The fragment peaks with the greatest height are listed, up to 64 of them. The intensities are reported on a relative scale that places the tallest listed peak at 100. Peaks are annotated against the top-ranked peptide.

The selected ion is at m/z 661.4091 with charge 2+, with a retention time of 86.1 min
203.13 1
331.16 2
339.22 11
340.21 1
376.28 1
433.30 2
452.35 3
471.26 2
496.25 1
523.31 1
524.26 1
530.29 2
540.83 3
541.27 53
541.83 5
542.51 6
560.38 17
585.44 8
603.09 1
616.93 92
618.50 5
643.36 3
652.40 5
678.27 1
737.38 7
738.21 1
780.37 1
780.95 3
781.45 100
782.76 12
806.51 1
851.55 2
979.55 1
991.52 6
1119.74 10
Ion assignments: {"y2": 203.13, "y3": 331.16, "y5": 541.27, "b4": 585.44, "precursor-H2O^2": 652.40, "y7": 737.38, "y7 M+1": 738.21, "b6": 781.45, "y8": 851.55, "b8": 991.52, "b9": 1119.74}
Peptide call: (+229.16)-LGANPVPLQLA
Probability correct: 0.99
Chemical formula: C58[13C]4H105N14[15N]O16 | Matched intensity: 52% | Bonds covered: 5 of 10 | Taxon: Escherichia coli | Peptide ends: one end was not made by the enzyme

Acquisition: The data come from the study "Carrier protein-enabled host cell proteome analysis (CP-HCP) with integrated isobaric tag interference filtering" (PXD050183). The biological source of the sample is Escherichia coli. The proteins had been digested by trypsin. The fragmentation method was CID, and the measurements were made on Orbitrap Fusion. Expect fragment mass errors of up to 0.5 m/z.